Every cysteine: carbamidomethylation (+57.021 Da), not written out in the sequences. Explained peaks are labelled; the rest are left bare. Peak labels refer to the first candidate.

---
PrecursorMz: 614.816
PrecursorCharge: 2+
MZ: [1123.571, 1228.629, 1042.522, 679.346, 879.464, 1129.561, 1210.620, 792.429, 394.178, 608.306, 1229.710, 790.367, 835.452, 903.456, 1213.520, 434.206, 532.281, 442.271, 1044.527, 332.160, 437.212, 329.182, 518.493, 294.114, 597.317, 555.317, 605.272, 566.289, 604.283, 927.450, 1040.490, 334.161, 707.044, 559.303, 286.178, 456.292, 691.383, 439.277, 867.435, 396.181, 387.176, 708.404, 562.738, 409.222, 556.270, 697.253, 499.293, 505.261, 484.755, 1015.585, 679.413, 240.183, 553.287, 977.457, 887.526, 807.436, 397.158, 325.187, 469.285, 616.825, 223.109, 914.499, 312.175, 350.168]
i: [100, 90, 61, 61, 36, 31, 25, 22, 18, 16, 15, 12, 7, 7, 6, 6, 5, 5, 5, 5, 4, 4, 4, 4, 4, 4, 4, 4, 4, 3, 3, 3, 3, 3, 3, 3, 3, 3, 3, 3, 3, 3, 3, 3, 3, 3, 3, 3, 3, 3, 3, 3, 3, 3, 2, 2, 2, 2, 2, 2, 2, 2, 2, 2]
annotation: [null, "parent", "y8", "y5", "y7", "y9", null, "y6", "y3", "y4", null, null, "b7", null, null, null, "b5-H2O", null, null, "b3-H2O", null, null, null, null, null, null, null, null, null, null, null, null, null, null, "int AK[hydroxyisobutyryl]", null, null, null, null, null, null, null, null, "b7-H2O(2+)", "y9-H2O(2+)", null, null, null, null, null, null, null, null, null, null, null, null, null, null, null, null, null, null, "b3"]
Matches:
1. VSYSLAK[hydroxyisobutyryl]SCK (90%)
Mods: hydroxyisobutyrylation on K7 | Intensity explained: 55% | Cleavages seen: 7 of 9 | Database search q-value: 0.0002 | Protein: Golgi apparatus protein 1 (Glg1, Q61543) | Residues: 364-373 | Neutral mass: 1227.617 Da | Stretches of unproven order: S8-K10

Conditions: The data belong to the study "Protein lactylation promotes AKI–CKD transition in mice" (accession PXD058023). In terms of species, the sample is from Mus musculus. Sample conditions: material: kidney. Proteolytic enzyme: trypsin. Instrument = timsTOF Pro. Fragment m/z values are singly charged equivalents where a charge could be assigned, and as recorded otherwise.